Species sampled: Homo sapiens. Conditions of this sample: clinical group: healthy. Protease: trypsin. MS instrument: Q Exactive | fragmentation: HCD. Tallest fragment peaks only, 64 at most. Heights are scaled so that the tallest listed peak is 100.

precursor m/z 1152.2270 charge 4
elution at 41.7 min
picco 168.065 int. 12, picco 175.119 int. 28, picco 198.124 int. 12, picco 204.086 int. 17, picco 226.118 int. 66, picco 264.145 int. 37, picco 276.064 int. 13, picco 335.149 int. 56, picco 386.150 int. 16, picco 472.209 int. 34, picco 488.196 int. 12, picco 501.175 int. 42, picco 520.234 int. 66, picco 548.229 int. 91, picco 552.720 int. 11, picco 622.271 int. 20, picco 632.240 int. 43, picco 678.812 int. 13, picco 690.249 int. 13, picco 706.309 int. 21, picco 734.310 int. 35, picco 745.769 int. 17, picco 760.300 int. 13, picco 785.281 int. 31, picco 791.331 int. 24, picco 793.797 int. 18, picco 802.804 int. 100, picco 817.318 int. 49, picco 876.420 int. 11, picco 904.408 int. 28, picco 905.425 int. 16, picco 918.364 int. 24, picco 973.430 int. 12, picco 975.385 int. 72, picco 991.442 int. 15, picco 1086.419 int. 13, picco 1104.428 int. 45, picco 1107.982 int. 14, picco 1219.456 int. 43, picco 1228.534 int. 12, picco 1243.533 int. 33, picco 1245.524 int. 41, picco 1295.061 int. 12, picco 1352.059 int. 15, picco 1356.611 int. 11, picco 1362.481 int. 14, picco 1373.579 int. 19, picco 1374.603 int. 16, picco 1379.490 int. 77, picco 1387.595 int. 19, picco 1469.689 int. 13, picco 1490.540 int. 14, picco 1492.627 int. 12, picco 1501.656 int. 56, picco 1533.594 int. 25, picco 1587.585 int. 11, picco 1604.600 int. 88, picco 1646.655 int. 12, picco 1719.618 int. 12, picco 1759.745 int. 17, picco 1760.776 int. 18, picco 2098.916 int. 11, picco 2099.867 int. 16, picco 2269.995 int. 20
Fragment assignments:
y1+	175.119
y2+	335.149
y3+	472.209
y4+	632.240
y5+	760.300
y6+	817.318
y7+	918.364
y8+	975.385
y8++	488.196
y9+	1104.428
y9++	552.720
y10+	1219.456
y11+	1379.490
y11++	690.249
y13+	1604.600
y13++	802.804
y14+	1719.618
b5+	548.229
b6+	734.310
b7+	791.331
b8+	904.408
b9+	991.442
b11+	1243.533
b11++	622.271
b12+	1356.611
b12++	678.812
b13+	1469.689
b19++	1107.982
b21++	1245.524
b22++	1295.061
b24++	1352.059
b25++	1387.595
b27++	1501.656
y9-H2O+	1086.419
y11-NH3+	1362.481
y12-NH3+	1490.540
y12-NH3++	745.769
y13-NH3+	1587.585
y13-H2O++	793.797
y19-NH3+	2099.867
b9-H2O+	973.430
b27-H2O++	1492.627
a5+	520.234
a6+	706.309
a8+	876.420
internal PQ-CO	198.124
internal PQ	226.118
internal C[+57.0215]D	276.064
internal PQC[+57.0215]	386.150
internal DPQC[+57.0215]	501.175
Peptide: C[+39.9949]LPGHWGLSHDLLGC[+57.0215]RPC[+57.0215]DC[+57.0215]DVGGALDPQC[+57.0215]DEGTGQC[+57.0215]HC[+57.0215]R
Estimated confidence: moderate